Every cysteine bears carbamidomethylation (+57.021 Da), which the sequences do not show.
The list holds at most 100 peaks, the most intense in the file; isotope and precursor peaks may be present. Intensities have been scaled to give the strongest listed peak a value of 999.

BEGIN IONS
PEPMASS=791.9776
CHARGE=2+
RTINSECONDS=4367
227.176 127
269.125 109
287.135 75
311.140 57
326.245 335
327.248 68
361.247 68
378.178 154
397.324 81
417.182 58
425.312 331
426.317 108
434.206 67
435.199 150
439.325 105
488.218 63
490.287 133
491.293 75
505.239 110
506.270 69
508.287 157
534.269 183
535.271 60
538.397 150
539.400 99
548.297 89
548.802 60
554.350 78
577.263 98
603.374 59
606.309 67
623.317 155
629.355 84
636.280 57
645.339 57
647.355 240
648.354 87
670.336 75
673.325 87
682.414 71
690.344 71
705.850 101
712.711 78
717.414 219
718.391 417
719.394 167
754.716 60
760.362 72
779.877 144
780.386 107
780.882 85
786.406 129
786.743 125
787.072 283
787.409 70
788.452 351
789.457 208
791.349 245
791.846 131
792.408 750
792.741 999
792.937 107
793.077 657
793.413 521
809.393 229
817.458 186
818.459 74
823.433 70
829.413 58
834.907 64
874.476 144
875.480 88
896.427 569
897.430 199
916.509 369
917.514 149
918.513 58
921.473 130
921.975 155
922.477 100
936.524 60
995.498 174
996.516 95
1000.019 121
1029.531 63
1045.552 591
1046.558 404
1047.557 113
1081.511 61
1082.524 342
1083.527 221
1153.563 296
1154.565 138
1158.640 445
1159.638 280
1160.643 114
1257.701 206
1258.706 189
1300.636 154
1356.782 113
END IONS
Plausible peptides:
- LIVVLEQANLETIK	almost certain, 99%
Elemental formula: C72H127N17O22; Calculated monoisotopic mass: 1581.9342 Da; Intensity explained: 32%; Cleavages seen: 10 of 13; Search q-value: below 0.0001
Peaks accounted for:
1045.552	y9
1158.640	y10
1046.558	y9 iso1
916.509	y8
788.452	y7
326.245	b3
425.312	b4
1159.638	y10 iso1
717.414	y6
789.457	y7 iso1
1257.701	y11
1258.706	y11 iso1
538.397	b5
917.514	y8 iso1
490.287	y4
227.176	b2
1160.643	y10 iso2
1047.557	y9 iso2
1356.782	y12
426.317	b4 iso1
539.400	b5 iso1
629.355	y11(2+)
491.293	y4 iso1
327.248	b3 iso1
361.247	y3
603.374	y5
918.513	y8 iso2

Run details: Species of origin: Adineta vaga. The sample: material: whole animal soluble protein extract. Proteins were digested with trypsin. Note that the instrument was timsTOF Pro.